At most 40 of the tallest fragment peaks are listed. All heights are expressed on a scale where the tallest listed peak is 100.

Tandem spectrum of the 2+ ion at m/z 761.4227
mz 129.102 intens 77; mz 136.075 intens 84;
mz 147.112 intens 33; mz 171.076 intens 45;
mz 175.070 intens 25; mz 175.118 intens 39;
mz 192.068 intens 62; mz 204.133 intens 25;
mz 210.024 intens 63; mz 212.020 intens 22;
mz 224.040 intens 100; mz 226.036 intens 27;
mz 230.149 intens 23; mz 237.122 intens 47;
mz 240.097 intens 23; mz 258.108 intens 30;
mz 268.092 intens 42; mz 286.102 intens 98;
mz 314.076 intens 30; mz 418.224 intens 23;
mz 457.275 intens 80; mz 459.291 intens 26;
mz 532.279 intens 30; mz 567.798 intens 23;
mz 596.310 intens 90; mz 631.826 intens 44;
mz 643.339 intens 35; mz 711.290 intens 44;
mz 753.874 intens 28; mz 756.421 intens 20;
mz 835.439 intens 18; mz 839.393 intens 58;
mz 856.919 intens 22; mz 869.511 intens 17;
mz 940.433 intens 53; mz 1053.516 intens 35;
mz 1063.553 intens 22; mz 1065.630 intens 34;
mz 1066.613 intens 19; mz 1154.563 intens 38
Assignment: RLIAEHDLDAGAIK
Match confidence: 0.90
Runners-up: nothing close
Modifications: none
Molecular formula: C66H112N20O21
Share of listed intensity explained: 23%
Marked peaks: 147.112 is y(1); 459.291 is y(5); 835.439 is b(7); 418.224 is b(7)(2+); 1063.553 is b(9); 532.279 is b(9)(2+); 567.798 is b(10)(2+); 596.310 is b(11)(2+); 631.826 is b(12)(2+); 129.102 is y(1)-H2O

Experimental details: Digested with trypsin. Data acquired on Q Exactive HF.